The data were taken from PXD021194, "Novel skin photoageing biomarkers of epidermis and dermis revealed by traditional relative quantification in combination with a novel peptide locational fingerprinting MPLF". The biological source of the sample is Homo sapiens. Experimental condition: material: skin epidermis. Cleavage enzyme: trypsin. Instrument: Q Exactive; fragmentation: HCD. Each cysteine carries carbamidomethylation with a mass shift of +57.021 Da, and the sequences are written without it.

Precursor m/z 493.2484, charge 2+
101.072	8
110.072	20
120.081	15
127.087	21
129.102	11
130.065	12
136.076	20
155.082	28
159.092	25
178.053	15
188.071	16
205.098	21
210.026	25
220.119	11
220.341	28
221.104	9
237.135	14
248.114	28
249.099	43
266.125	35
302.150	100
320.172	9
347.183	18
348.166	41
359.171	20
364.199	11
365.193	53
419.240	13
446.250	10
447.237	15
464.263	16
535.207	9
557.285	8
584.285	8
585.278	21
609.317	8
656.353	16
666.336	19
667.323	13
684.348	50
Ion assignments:
205.098	y1
302.150	y2
359.171	y3
266.125	b2
365.193	b3
464.263	b4
684.348	b6
248.114	b2-H2O
249.099	b2-NH3
347.183	b3-H2O
348.166	b3-NH3
446.250	b4-H2O
447.237	b4-NH3
609.317	b5-H2O
666.336	b6-H2O
667.323	b6-NH3
101.072	a1
656.353	a6
127.087	int GP-CO
155.082	int GP
237.135	int HV
110.072	imm. H
136.076	imm. Y
159.092	imm. W
Possible sequences:
#1 QHVVYGPW (prob. 0.99)
Formula: C48H64N12O11; Theoretical neutral mass: 984.4818 Da; Intensity explained: 74%; Backbone bonds with an ion: 6 of 7; Organism: Homo sapiens; Order not fixed by the main ion series: Q1-H2